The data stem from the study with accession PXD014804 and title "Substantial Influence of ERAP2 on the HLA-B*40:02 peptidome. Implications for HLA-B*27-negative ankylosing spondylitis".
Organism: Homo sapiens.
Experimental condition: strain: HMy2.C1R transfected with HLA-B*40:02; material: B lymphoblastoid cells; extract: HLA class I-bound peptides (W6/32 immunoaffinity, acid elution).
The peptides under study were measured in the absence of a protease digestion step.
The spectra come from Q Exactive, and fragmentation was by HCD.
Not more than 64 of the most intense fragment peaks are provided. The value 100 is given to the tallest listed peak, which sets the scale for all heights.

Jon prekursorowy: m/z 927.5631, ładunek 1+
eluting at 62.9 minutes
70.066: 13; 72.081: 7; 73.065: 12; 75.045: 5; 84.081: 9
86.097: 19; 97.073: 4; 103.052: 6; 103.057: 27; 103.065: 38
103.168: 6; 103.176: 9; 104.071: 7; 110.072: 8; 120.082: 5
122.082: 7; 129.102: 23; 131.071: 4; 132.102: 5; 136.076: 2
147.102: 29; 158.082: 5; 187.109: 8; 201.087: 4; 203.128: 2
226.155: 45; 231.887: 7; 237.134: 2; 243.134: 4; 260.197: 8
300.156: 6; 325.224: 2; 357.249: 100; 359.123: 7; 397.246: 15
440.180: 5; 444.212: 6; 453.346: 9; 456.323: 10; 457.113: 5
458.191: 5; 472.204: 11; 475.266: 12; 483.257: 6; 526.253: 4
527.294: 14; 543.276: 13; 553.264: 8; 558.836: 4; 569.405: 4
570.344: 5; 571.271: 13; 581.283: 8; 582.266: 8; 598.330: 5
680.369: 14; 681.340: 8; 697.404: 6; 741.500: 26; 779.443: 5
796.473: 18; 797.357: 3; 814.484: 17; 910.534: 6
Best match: GELARAVVL
Confidence in the match: 0.99
Runners-up: n/a
Modifications: none | Precursor mass error: +1.0 ppm | Matched intensity: 18% | Bonds covered: 6 of 8 | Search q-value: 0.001 | Precursor neutral mass: 926.556 Da | Residues whose order the peaks leave open: G1-E2, A4-R5
Annotated peaks: 132.10 [y1 +L] | 741.50 [y7] | 300.16 [b3 +GEL] | 527.29 [b5 +AR] | 598.33 [b6 +A] | 697.40 [b7 +V] | 796.47 [b8 +V] | 680.37 [b7-NH3] | 779.44 [b8-NH3] | 910.53 [parent-NH3] | 72.08 [imm V] | 86.10 [imm L/I]